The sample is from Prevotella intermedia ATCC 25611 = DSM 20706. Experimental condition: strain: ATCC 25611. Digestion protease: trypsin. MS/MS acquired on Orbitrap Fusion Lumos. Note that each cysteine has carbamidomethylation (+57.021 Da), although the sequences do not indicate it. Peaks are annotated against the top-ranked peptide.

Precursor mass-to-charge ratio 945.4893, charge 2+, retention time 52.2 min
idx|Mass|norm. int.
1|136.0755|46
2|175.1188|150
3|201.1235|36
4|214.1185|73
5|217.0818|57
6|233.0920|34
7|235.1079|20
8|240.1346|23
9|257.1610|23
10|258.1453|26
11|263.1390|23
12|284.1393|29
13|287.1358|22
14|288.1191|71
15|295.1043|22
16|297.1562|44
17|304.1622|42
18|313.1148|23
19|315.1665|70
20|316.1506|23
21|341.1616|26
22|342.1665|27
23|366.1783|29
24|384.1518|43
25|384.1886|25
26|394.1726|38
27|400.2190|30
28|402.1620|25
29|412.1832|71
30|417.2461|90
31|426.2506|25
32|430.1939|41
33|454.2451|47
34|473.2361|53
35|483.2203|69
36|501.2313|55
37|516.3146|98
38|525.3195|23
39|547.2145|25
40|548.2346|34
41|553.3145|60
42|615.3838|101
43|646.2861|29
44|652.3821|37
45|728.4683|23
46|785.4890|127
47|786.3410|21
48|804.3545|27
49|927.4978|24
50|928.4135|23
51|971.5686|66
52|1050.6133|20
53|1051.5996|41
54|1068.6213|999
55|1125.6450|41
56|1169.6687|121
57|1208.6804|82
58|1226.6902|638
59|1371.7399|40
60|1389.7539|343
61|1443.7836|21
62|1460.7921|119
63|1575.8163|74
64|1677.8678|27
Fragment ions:
  175.1188 y1 +R
  304.1622 y2 +E
  417.2461 y3 +L
  516.3146 y4 +V
  615.3838 y5 +V
  728.4683 y6 +L
  785.4890 y7 +G
  971.5686 y8 +W
  1068.6213 y9 +P
  1169.6687 y10 +T
  1226.6902 y11 +G
  1389.7539 y12 +Y
  1460.7921 y13 +A
  1575.8163 y14 +N(+0.98)
  214.1185 b3 +GGV
  315.1665 b4 +T
  430.1939 b5 +N(+0.98)
  501.2313 b6 +A
  287.1358 y2-NH3
  400.2190 y3-NH3
  1050.6133 y9-H2O
  1051.5996 y9-NH3
  1208.6804 y11-H2O
  1371.7399 y12-H2O
  297.1562 b4-H2O
  412.1832 b5-H2O
  483.2203 b6-H2O
  646.2861 b7-H2O
  804.3545 b9-H2O
  473.2361 a6
  201.1235 int. VT
  217.0818 int. TN(+0.98)
  235.1079 int. AY
  240.1346 int. GVT-H2O
  258.1453 int. GVT
  284.1393 int. PW
  288.1191 int. TN(+0.98)A
  316.1506 int. VTN(+0.98)
  341.1616 int. PWG
  454.2451 int. PWGL
  553.3145 int. PWGLV
  652.3821 int. PWGLVV
  136.0755 imm. Y
ID: GGVTN(+0.98)AYGTPWGLVVLER
Conf.: very strong
Modified residues: deamidation on N5; Elemental formula: C86H132N22O26; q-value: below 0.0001